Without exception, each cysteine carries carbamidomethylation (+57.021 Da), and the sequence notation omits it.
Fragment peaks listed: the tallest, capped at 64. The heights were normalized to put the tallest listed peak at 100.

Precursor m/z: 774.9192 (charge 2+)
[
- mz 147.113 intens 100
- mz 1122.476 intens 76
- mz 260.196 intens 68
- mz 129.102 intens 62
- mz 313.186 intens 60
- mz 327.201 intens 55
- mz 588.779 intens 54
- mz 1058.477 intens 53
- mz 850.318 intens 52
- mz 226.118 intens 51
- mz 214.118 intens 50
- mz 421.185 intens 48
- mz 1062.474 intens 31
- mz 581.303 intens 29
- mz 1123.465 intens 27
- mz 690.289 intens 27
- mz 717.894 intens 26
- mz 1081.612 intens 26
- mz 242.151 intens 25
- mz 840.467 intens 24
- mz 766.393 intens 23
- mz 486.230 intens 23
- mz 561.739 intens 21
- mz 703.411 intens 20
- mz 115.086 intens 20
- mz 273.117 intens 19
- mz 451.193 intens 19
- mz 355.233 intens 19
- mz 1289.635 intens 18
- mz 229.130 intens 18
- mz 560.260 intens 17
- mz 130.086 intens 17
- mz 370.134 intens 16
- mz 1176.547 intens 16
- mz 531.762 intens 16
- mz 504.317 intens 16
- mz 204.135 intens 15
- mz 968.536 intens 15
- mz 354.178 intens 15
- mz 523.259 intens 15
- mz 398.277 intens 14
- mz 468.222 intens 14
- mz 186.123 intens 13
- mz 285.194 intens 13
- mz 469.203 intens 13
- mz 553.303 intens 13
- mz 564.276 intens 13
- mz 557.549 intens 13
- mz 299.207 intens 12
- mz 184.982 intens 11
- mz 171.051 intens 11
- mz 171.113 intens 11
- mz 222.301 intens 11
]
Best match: GGPQQIQHAQMIIK (very strong, 99%)
Precursor mass error: -0.2 ppm | Intensity explained: 40% | Backbone bonds with an ion: 9 of 13 | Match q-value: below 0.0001 | Neutral mass: 1547.824 Da
Fragment annotation:
147.113  y(1) +K
260.196  y(2) +I
504.317  y(4) +MI
703.411  y(6) +AQ
840.467  y(7) +H
968.536  y(8) +Q
1081.612  y(9) +I
717.894  y(12)(2+) +PQQ
468.222  b(5)
581.303  b(6) +I
523.259  b(10)(2+)
1176.547  b(11) +M
588.779  b(11)(2+)
1289.635  b(12) +I
129.102  y(1)-18
130.086  y(1)-17
451.193  b(5)-17
564.276  b(6)-17
553.303  a(6)
766.393  precursor-17(2+)

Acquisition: Material from Trichoplax sp. H2 was analysed. Sample details: material: whole animals. The enzyme used for digestion was trypsin. Fragmentation was carried out by HCD, with Q Exactive as the instrument.